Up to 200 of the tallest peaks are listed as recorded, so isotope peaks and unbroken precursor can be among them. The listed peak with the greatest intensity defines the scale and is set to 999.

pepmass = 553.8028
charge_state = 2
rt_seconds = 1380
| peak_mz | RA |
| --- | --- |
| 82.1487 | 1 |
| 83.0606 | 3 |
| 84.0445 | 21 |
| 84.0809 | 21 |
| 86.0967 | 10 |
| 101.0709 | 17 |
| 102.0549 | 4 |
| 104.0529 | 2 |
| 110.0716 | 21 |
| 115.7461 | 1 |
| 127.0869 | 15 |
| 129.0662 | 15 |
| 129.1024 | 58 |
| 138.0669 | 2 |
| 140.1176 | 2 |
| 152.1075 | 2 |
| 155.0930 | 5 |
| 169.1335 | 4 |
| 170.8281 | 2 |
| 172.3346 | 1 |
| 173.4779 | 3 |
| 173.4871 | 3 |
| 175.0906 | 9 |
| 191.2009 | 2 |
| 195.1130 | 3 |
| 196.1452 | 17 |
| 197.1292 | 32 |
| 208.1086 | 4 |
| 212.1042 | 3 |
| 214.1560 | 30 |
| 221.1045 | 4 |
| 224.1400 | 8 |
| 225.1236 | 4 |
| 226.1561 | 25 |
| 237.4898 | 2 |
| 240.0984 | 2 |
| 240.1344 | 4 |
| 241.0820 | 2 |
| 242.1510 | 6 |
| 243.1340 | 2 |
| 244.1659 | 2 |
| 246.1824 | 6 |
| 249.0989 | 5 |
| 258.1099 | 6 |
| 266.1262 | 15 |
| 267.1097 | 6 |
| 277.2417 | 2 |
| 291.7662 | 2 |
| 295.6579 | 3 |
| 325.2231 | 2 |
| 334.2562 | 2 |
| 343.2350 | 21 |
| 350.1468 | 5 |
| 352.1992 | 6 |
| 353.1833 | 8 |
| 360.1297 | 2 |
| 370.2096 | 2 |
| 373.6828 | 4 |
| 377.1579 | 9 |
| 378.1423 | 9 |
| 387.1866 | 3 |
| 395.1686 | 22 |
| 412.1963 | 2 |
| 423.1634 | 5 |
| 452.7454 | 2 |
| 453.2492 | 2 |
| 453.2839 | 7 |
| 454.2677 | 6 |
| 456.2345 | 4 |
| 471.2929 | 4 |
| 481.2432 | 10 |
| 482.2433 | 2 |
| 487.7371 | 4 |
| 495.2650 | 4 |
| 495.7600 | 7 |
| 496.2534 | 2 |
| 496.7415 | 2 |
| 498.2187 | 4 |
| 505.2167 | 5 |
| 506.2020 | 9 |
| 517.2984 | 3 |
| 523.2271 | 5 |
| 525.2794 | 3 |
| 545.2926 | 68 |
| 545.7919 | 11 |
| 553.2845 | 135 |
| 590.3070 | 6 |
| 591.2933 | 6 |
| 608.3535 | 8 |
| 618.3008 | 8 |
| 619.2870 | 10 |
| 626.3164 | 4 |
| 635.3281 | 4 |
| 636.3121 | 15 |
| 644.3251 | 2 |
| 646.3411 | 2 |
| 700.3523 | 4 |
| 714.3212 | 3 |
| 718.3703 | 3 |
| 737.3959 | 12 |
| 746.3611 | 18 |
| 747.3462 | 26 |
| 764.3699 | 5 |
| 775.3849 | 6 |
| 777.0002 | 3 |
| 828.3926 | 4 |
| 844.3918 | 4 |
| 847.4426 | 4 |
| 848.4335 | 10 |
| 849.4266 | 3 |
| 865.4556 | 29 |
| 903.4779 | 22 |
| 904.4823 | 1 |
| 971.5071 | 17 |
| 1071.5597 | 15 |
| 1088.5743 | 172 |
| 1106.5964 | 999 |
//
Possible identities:
- QIQEHQPKV (confidence 99%)
Mods: none
Calculated monoisotopic mass: 1105.5880 Da
Precursor error: +2.7 ppm
Intensity explained: 66%
Bond coverage: 7 of 8
Protein: Ribonuclease P protein subunit p40 (RPP40, O75818)
Protein positions: 201-209
Protein's organism: Homo sapiens
Residues whose order the peaks leave open: Q1-I2
Explained peaks:
parent: 1106.5964
parent-17^2: 545.2926
a2: 214.1560
y7: 865.4556
b6-17: 747.3462
y3: 343.2350
Imm-H: 110.0716
Imm-K-17: 84.0809
Imm-E-18: 84.0445
b6-18: 746.3611
b8-18: 971.5071
a1: 101.0709
b5: 636.3121
y6: 737.3959
parent-17^2+i: 545.7919
b4-18: 481.2432
b5-17: 619.2870
Imm-L/I: 86.0967
y7-17: 848.4335
b3-17: 353.1833
y5: 608.3535
b5-18: 618.3008
b2-18: 224.1400
y4-18: 453.2839
y4-17: 454.2677
y2: 246.1824
b3-18: 352.1992
b2: 242.1510
b6: 764.3699
b6-18^2: 373.6828
b8^2: 495.2650
b2-17: 225.1236
y4: 471.2929
Imm-E: 102.0549
b7-17: 844.3918
y7-18: 847.4426
y3-18: 325.2231
b3: 370.2096
b4-18+i: 482.2433

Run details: The sample was taken from Homo sapiens. Conditions of this sample: run type: fraction series; strain: SK-N-MC expressing HLA-A*02:01; material: cells; health: Ewing sarcoma; treatment: untreated; extract: HLA class I peptides (bb7.2 immunoprecipitation); fraction: 10. The peptides under study were measured in the absence of a protease digestion step. Instrument | Orbitrap Fusion.